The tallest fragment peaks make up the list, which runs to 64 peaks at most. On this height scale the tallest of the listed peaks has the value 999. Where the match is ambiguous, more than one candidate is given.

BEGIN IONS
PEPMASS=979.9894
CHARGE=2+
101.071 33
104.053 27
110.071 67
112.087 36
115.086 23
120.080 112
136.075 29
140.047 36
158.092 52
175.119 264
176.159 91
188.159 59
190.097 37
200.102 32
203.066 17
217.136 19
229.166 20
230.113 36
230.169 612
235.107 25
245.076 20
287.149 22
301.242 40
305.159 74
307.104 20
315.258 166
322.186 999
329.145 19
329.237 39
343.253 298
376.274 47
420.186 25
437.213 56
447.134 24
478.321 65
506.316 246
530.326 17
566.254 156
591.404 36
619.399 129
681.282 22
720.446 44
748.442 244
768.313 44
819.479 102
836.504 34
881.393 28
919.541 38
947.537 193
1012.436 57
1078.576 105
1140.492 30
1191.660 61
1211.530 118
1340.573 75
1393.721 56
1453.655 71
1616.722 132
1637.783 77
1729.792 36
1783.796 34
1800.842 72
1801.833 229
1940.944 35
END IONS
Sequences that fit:
1. [TMT6plex]-LYLEAQMISDEDFR (prob. 0.99)
Formula: C84[13C]4H136N19[15N]O28S | Mass error: -0.8 ppm | Share of listed intensity explained: 83% | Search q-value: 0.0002 | Source protein: Death domain-containing protein (NEMVEDRAFT_v1g237924, A7RFT1) | Species: Nematostella vectensis | Observed mass: 1957.964 Da | Order not shown by the fragments: none
What each peak is: 175.12 [y1], 322.19 [y2], 437.21 [y3], 566.25 [y4], 681.28 [y5], 768.31 [y6], 881.39 [y7], 1012.44 [y8], 1140.49 [y9], 1211.53 [y10], 1340.57 [y11], 1453.66 [y12], 1616.72 [y13], 343.25 [b1], 506.32 [b2], 619.40 [b3], 748.44 [b4], 819.48 [b5], 947.54 [b6], 1078.58 [b7], 1191.66 [b8], 1393.72 [b10], 1637.78 [b12], 158.09 [y1-NH3], 305.16 [y2-NH3], 420.19 [y3-NH3], 315.26 [a1], 478.32 [a2], 591.40 [a3], 720.45 [a4], 919.54 [a6], 200.10 [int AQ], 203.07 [int SD], 245.08 [int DE], 329.15 [int EAQ], 447.13 [int SDED], 101.07 [Q immonium], 104.05 [M immonium], 112.09 [R-NH3 immonium], 120.08 [F immonium], 136.08 [Y immonium], 230.17 [cleaved tag]

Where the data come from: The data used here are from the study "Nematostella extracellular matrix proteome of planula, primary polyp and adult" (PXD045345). Sample: Nematostella vectensis. Sample details: material: decellularized mesoglea (extracellular matrix). Enzyme used for proteolysis: trypsin. Data acquired on Q Exactive.